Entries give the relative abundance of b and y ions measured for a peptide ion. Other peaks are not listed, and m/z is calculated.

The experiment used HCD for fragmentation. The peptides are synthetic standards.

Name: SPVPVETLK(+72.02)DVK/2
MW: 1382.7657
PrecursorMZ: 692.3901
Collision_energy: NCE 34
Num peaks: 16
147.113 7 y1
185.092 53 b2
246.181 10 y2
284.160 18 b3
361.208 6 y3
381.213 2 b4
388.232 1 y6++
550.814 22 y9++
561.324 11 y4
609.324 1 b6
674.408 6 y5
775.456 15 y6
904.499 33 y7
1003.567 16 y8
1100.620 100 y9
1199.688 8 y10

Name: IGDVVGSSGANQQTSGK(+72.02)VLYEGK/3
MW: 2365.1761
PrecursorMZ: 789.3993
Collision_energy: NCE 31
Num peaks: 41
147.113 15 y1
171.113 10 b2
204.134 76 y2
286.140 100 b3
333.177 45 y3
385.208 51 b4
454.758 1 y7++
483.269 4 y8++
484.277 30 b5
496.240 64 y4
526.785 1 y9++
541.298 8 b6
609.324 61 y5
628.330 7 b7
641.338 6 y11++
705.367 5 y12++
708.393 45 y6
715.362 11 b8
762.389 3 y13++
772.384 85 b9
826.418 6 y15++
843.421 10 b10
869.934 1 y16++
879.437 1 b18++
908.509 13 y7
935.979 1 b19++
941.961 2 y18++
957.464 12 b11
965.530 37 y8
991.495 3 y19++
1017.511 1 b20++
1052.562 59 y9
1085.522 6 b12
1110.543 1 b22++
1153.610 43 y10
1213.581 1 b13
1281.668 12 y11
1401.661 1 b15
1409.727 5 y12
1458.682 5 b16
1523.770 1 y13

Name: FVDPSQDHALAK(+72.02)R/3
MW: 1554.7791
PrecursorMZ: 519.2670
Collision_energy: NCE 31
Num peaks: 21
175.119 18 y1
247.144 15 b2
362.171 9 b3
375.235 3 y2
384.230 6 y6++
446.272 9 y3
499.222 1 b9++
505.773 7 y8++
546.256 1 b5
549.289 25 y9++
559.356 14 y4
591.283 1 b11++
597.815 100 y10++
630.393 20 y5
655.328 43 y11++
704.863 11 y12++
767.452 24 y6
882.479 14 y7
1010.538 3 y8
1097.570 5 y9
1194.623 2 y10

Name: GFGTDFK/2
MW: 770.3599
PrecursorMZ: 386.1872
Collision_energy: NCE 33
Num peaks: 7
147.113 100 y1
205.097 16 b2
262.119 2 b3
294.181 98 y2
409.208 17 y3
510.256 9 y4
567.277 78 y5

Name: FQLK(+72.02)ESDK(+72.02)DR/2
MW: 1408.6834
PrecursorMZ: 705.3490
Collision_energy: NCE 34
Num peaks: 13
175.119 43 y1
276.134 76 b2
290.146 4 y2
389.218 9 b3
490.262 24 y3
511.243 8 y7++
567.786 2 y8++
589.334 2 b4
605.289 12 y4
692.321 40 y5
821.364 69 y6
1021.480 75 y7
1134.564 100 y8

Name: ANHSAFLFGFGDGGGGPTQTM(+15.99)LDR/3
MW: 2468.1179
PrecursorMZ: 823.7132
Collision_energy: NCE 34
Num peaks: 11
175.119 100 y1
186.087 14 b2
628.284 21 b6
651.313 33 y5
689.307 19 y14++
741.368 23 b7
779.372 25 y6
880.419 24 y7
888.436 26 b8
977.472 24 y8
1148.536 34 y11

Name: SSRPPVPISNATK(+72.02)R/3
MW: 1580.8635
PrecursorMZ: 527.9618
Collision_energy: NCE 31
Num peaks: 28
175.071 6 b2
175.119 41 y1
214.616 2 b4++
238.645 1 y3++
263.143 13 b5++
312.677 3 b6++
331.172 11 b3
361.203 56 b7++
374.701 3 y6++
375.235 5 y2
417.745 8 b8++
431.243 1 y7++
476.283 19 y3
479.769 37 y8++
518.283 21 b10++
525.278 1 b5
529.304 6 y9++
547.320 19 y4
553.801 2 b11++
624.346 100 b6
661.363 21 y5
704.383 16 b13++
721.399 15 b7
748.395 80 y6
834.483 8 b8
861.479 12 y7
921.515 5 b9
958.532 17 y8

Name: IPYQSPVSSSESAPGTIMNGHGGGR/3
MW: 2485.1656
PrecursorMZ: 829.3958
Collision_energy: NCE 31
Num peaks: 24
175.119 61 y1
211.144 4 b2
232.140 3 y2
242.125 7 y5++
270.635 2 y6++
289.162 6 y3
346.183 21 y4
483.242 21 y5
500.243 9 y10++
502.266 11 b4
540.264 100 y6
589.298 25 b5
785.419 29 b7
872.451 26 b8
959.483 13 b9
1046.515 5 b10
1138.522 27 y23++
1153.553 1 y12
1156.534 16 b24++
1175.558 9 b11
1187.048 6 y24++
1262.590 10 b12
1333.627 20 b13
1588.749 1 b16

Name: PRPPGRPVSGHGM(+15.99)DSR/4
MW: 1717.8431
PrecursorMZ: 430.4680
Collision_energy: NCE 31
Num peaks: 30
175.119 11 y1
224.637 2 b4++
240.103 1 y6+++
253.148 1 b5++
254.161 34 b2
262.151 100 y2
262.610 3 y4++
291.121 8 y5++
331.198 22 b6++
359.650 3 y6++
377.178 22 y3
380.212 32 b11+++
399.220 26 b12+++
424.535 8 y12+++
429.259 2 b8++
431.677 2 y8++
448.231 5 b13+++
486.574 38 b14+++
489.237 9 y14+++
501.286 90 b10++
505.288 2 b5
524.213 3 y4
529.738 7 y10++
569.815 22 b11++
581.235 23 y5
598.326 7 b12++
661.389 2 b6
684.826 12 y13++
718.294 1 y6
775.315 1 y7

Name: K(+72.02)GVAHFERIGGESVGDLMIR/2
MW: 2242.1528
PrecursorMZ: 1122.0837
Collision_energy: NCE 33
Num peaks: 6
175.119 100 y1
258.145 39 b2
288.203 38 y2
357.213 70 b3
428.250 16 b4
1402.747 28 y13

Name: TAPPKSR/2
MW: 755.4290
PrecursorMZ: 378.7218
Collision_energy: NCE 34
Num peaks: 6
173.092 1 b2
175.119 100 y1
262.151 22 y2
270.145 2 b3
367.198 1 b4
582.325 1 b6